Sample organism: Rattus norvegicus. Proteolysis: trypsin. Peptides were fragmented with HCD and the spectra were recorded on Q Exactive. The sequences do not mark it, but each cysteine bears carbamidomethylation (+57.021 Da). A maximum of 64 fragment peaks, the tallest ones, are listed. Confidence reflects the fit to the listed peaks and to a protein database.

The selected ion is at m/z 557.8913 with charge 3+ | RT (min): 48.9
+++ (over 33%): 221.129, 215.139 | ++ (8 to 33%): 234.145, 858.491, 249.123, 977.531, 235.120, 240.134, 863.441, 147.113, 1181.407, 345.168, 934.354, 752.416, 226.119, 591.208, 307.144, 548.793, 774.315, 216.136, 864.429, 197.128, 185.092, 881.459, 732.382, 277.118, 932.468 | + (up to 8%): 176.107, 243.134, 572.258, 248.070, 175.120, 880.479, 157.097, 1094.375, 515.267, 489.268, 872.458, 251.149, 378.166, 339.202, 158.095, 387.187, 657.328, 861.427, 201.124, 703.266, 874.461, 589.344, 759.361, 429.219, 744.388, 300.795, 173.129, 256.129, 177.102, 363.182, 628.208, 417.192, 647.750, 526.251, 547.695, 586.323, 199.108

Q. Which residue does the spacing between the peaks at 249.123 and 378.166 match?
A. Observed 129.043, residue mass 129.043, matched to glutamate (E).

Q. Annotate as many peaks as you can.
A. y1+ +K = 147.11, y2+ +C = 307.14, y4+ +HQ = 572.26, y6+ +SD = 774.32, y7+ +C = 934.35, y8+ +C = 1094.38, y8++ = 547.70, y9+ +S = 1181.41, y9++ = 591.21, y10++ +I = 647.75, b2+ +TF = 249.12, b3+ +E = 378.17, y3-H2O+ = 417.19, y11-H2O++ = 703.27, a2+ = 221.13

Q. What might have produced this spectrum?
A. TFEISCCSDHQCK [99%]
Further peaks fit a co-eluting peptide: HPQLLYESK (2+, m/z 557.80): y2+ = 234.15, b2+ = 235.12, y4+ = 526.25, b5+ = 589.34, y6+ = 752.42, y7+ = 880.48, y8+ = 977.53